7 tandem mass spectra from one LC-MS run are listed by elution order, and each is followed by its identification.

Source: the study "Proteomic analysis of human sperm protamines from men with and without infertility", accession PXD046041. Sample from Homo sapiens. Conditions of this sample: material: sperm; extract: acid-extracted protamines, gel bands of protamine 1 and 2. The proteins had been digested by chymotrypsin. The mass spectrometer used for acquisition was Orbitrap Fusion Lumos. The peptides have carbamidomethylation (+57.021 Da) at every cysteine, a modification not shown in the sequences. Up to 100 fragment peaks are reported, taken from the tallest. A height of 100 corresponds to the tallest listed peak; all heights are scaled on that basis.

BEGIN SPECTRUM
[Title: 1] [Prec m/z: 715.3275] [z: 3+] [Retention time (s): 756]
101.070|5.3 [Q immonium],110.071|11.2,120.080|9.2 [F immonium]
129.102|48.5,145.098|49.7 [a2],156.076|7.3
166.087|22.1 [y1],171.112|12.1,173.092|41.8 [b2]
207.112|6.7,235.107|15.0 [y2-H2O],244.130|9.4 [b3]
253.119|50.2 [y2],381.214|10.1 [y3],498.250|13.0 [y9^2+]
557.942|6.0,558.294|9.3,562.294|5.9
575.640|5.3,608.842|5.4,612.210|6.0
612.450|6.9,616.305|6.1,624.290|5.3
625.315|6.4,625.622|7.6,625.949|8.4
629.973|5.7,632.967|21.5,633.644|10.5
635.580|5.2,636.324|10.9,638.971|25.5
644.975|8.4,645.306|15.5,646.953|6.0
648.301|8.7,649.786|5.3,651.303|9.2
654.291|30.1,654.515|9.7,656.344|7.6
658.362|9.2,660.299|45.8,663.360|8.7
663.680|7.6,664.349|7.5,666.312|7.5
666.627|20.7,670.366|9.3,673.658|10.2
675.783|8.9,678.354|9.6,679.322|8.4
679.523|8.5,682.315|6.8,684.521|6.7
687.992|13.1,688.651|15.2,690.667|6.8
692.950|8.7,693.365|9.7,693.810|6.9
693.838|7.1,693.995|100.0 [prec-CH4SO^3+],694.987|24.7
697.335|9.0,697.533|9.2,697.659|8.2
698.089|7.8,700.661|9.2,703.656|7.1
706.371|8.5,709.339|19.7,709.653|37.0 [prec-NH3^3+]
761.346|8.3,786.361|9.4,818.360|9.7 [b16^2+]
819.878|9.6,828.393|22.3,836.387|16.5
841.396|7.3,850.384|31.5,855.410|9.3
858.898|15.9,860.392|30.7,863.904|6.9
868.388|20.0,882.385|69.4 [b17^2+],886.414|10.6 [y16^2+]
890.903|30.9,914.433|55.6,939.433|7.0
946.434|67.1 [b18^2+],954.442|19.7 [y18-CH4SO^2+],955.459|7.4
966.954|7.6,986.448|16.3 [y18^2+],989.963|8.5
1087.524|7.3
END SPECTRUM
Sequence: TAAEM(ox)RGTGEESREGGQKSF, 0.90
Calculated mass: 2142.9600 Da; Precursor mass error: +0.3 ppm; Backbone bonds with an ion: 8 of 19; Measured neutral mass: 2142.961 Da

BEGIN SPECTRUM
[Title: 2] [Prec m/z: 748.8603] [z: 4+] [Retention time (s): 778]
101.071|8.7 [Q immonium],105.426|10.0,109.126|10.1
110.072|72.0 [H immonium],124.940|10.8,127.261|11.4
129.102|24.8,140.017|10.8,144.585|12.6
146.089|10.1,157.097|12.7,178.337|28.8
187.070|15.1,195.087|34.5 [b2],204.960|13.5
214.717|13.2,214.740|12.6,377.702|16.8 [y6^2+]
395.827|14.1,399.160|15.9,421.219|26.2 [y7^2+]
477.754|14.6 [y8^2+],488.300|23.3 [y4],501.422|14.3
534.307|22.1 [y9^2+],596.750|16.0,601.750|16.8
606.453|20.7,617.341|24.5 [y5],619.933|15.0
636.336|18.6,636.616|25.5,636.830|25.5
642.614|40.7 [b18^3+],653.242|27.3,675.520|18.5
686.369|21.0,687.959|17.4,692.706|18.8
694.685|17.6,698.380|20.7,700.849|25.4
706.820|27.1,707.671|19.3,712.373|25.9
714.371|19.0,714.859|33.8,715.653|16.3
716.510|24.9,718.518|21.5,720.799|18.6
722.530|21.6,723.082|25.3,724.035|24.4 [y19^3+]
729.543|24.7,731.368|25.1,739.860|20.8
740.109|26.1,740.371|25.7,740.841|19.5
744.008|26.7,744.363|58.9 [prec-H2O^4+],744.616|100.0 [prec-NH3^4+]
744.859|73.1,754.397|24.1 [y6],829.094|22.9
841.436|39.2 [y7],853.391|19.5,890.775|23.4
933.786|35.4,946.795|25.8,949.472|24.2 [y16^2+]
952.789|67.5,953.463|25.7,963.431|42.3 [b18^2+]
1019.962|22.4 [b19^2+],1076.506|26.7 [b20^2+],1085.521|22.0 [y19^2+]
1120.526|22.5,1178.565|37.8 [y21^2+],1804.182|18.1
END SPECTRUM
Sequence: HGENAKGESGQSTNREQDLLSHEQKGR, 0.90
Calculated mass: 2991.4143 Da; Precursor mass error: -0.7 ppm; Backbone bonds with an ion: 10 of 26; Measured neutral mass: 2991.412 Da

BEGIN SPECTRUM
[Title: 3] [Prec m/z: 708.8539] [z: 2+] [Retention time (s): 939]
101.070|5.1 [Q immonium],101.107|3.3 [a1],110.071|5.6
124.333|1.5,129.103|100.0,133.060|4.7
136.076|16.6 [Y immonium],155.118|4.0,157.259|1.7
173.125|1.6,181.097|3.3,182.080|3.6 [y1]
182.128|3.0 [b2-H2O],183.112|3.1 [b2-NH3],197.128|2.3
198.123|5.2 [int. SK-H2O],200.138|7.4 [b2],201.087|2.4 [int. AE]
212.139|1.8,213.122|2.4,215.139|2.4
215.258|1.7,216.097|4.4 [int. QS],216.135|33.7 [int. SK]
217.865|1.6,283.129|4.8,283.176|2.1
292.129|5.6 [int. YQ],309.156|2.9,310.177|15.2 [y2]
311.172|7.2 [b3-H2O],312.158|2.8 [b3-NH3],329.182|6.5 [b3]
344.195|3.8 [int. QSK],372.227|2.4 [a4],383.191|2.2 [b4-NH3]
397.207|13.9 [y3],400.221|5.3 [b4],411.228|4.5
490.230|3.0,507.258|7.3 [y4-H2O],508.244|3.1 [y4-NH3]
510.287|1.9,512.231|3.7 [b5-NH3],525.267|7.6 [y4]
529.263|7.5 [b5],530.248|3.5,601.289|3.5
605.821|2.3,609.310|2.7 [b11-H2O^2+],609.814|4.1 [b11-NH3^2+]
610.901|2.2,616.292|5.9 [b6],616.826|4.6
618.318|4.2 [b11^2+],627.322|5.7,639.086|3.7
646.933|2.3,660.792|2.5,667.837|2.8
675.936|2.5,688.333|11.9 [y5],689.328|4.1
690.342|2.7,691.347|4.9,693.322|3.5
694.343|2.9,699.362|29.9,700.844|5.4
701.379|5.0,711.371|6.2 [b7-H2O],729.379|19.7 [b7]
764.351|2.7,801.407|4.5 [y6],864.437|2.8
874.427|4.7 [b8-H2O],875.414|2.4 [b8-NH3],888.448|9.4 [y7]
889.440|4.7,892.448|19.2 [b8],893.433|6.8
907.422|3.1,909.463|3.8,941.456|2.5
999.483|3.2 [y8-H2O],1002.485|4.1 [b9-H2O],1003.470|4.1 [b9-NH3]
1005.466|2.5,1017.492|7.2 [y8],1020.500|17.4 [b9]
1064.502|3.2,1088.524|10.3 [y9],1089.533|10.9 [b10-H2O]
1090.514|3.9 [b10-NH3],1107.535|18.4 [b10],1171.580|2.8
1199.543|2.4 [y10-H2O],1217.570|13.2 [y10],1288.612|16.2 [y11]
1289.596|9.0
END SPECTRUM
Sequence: KAEAESLYQSKY, 0.99
Calculated mass: 1415.6933 Da; Precursor mass error: -0.0 ppm; Backbone bonds with an ion: 11 of 11; Measured neutral mass: 1415.693 Da

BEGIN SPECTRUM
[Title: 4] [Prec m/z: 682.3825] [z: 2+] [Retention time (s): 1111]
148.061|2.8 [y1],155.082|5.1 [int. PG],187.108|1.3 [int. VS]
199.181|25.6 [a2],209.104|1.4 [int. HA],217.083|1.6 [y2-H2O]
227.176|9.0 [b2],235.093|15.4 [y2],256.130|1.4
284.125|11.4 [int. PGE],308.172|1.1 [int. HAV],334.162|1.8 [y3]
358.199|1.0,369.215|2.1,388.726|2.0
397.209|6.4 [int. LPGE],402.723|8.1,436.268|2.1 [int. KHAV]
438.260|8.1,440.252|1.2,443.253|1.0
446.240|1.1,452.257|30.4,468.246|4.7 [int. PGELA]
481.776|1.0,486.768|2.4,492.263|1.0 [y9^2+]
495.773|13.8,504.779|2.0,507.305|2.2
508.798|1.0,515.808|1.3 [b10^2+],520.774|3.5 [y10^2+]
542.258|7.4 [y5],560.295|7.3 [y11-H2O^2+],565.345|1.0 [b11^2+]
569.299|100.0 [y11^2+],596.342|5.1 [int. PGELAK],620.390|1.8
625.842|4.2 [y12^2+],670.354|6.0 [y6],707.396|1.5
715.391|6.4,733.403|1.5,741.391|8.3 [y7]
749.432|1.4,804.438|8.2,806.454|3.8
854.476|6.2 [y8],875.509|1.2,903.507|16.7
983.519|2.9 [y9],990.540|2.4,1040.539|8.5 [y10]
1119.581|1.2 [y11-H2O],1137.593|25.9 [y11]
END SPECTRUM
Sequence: LLPGELAKHAVSE, 0.99
Calculated mass: 1362.7507 Da; Precursor mass error: -0.2 ppm; Backbone bonds with an ion: 11 of 12; Measured neutral mass: 1362.750 Da

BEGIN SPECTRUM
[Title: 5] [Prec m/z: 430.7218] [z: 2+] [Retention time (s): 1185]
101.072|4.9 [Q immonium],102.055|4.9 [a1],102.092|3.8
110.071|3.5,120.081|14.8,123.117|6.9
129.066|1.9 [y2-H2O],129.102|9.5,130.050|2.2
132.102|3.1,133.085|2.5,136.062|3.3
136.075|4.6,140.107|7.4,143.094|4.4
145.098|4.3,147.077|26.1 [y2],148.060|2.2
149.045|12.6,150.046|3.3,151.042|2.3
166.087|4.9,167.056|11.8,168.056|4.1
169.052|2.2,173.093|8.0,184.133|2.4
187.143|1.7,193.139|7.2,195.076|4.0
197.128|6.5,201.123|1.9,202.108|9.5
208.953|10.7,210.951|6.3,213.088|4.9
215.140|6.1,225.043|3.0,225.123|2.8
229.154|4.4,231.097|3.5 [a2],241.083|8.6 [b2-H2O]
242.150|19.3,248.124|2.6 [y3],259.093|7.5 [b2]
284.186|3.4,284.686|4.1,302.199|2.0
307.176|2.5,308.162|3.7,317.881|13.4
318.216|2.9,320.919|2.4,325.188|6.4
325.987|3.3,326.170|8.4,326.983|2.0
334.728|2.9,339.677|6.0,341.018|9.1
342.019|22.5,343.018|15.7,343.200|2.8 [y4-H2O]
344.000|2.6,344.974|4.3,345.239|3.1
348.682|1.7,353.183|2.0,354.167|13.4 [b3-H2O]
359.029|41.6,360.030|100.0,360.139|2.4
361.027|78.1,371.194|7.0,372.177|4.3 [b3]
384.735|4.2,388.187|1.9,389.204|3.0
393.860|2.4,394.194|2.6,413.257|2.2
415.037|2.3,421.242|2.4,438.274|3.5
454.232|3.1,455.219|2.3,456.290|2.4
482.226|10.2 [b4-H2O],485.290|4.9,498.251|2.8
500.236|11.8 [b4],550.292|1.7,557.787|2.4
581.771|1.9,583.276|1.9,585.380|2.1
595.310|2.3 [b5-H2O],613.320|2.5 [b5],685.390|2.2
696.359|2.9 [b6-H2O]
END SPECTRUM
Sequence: EELQITAG, 0.90
Calculated mass: 859.4287 Da; Precursor mass error: +0.4 ppm; Backbone bonds with an ion: 5 of 7; Measured neutral mass: 859.429 Da

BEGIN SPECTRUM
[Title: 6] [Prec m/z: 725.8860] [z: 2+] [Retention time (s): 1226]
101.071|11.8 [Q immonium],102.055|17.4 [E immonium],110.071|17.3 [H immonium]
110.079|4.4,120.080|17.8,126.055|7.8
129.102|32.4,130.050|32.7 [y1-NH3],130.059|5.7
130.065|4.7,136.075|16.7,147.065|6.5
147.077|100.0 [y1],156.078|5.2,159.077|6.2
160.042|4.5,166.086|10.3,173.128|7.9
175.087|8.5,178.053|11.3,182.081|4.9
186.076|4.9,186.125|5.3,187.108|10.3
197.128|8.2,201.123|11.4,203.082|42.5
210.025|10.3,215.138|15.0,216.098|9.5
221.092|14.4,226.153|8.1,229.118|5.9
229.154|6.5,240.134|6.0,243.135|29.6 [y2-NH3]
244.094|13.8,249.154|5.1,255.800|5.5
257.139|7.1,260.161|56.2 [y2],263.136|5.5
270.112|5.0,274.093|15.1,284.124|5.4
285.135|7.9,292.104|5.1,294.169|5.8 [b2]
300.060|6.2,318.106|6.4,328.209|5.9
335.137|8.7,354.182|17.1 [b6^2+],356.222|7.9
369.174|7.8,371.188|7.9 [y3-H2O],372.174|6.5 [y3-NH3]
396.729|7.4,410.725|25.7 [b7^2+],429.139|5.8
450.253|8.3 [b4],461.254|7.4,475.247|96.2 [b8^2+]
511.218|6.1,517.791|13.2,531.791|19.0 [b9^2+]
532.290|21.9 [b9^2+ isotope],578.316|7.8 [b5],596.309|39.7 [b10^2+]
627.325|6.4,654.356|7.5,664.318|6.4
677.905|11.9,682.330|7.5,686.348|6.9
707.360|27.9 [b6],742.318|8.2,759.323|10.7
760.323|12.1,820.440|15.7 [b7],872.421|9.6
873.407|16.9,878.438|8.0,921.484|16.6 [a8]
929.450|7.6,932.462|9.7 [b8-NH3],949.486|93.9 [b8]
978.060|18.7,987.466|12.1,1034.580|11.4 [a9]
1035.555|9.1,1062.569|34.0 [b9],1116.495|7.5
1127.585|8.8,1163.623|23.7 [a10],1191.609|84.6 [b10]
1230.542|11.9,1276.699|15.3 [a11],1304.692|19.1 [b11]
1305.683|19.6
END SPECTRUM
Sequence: RHGVQELEIELQ, 0.99
Calculated mass: 1449.7576 Da; Precursor mass error: -0.1 ppm; Backbone bonds with an ion: 9 of 11; Measured neutral mass: 1449.757 Da

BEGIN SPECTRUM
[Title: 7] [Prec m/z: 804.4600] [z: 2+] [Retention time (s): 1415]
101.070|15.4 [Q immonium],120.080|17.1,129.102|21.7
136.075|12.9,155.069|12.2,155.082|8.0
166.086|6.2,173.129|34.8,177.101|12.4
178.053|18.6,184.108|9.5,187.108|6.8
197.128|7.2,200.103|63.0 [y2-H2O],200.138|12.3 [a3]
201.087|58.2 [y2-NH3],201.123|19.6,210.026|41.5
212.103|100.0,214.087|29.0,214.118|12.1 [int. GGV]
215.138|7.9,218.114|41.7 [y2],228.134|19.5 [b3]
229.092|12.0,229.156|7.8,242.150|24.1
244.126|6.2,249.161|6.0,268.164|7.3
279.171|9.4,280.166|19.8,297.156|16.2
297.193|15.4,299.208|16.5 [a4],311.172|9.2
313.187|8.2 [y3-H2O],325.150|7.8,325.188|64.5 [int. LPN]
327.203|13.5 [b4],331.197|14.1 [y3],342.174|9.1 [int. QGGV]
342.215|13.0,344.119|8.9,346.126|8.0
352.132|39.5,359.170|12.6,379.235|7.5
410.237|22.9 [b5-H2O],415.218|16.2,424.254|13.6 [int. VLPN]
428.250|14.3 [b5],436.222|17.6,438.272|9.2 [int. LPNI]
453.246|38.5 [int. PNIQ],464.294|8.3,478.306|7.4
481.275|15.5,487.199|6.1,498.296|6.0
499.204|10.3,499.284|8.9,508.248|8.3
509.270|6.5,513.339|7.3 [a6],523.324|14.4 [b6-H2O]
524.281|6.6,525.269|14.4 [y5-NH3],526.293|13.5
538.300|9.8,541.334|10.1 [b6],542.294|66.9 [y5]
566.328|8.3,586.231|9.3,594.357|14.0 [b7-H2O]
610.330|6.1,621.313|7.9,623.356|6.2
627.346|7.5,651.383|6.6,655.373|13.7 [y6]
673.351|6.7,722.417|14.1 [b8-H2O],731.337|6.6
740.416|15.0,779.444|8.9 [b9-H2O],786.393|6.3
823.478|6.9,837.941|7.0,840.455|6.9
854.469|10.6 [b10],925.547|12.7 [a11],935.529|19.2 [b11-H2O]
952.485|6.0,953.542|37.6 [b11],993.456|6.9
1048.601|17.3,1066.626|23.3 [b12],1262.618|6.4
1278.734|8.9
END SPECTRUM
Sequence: LGGVTIAQGGVLPNIQA, 0.99
Calculated mass: 1606.9043 Da; Precursor mass error: +0.7 ppm; Backbone bonds with an ion: 9 of 16; Measured neutral mass: 1606.905 Da